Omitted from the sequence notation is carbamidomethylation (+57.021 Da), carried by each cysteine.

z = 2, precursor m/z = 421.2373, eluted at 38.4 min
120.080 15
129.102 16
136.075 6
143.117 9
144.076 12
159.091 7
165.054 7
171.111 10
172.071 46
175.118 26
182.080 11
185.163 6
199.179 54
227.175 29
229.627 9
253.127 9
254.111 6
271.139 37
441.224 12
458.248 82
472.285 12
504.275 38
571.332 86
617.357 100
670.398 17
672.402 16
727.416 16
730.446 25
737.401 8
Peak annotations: 144.076 = a2; 159.091 = W immonium; 172.071 = b2; 175.118 = y1; 253.127 = b3-H2O; 254.111 = b3-NH3; 271.139 = b3; 441.224 = y3-NH3; 458.248 = y3; 571.332 = y4; 670.398 = y5; 727.416 = y6
Hits:
1. NGVLPWR 0.99
Mods: none | Error: -0.7 ppm | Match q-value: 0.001 | Protein's organism: Caenorhabditis elegans

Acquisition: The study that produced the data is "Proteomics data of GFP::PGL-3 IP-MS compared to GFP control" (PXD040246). organism=Caenorhabditis elegans. Sample details: material: embryos; treatment: heat stress (26 °C); extract: GFP-Trap immunoprecipitation. Cleavage enzyme: trypsin. Instrument: Orbitrap Exploris 480, HCD.